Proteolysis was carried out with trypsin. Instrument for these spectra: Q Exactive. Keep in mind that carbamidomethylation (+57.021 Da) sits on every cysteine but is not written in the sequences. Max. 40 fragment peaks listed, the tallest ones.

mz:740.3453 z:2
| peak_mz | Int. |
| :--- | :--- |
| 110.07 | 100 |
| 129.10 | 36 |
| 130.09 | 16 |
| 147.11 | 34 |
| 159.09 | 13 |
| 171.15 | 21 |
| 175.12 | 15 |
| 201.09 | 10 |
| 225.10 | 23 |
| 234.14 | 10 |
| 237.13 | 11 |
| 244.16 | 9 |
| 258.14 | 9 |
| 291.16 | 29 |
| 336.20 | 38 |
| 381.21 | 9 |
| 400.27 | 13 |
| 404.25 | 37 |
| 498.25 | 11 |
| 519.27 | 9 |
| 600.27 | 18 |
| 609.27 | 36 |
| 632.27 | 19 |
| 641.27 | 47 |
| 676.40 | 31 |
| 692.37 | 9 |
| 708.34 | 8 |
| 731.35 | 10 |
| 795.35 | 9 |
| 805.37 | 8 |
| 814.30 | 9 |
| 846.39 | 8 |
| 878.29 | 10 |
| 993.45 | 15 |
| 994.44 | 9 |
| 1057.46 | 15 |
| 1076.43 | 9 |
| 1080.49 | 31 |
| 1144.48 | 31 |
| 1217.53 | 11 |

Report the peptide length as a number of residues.
Number of residues: 13.

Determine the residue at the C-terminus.
Residue: lysine (K).

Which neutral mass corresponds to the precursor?
First m/z − 1.00728, then × 2: 1478.676 Da.

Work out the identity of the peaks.
147.11: y1+, 234.14: y2+, 291.16: y3+, 404.25: y4+, 519.27: y5+, 795.35: y7+, 1057.46: y9+, 1144.48: y10+, 641.27: y11++, 336.20: b3+, 1076.43: b9+, 129.10: y1-H2O+, 130.09: y1-NH3+, 731.35: y7-CH4SO+, 846.39: y8-CH4SO+, 993.45: y9-CH4SO+, 1080.49: y10-CH4SO+, 609.27: y11-CH4SO++, 632.27: y11-H2O++, 171.15: a2+, 708.34: prec-CH4SO++, 225.10: HS internal, 237.13: VH internal, 258.14: IGS internal, 110.07: imm. H

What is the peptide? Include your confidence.
VVHSFDM(+15.99)EDIGSK 99%

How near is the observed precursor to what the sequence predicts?
Expected m/z 740.3428; deviation +3.3 ppm.

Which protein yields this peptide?
Uncharacterized protein LOC541492 (zgc:110843, Q58EB0), residues 69 to 81.

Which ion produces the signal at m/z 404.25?
Peak at m/z 404.25, assigned y4+: the last 4 residues (IGSK), charge 1+.

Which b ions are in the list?
b3 and b9.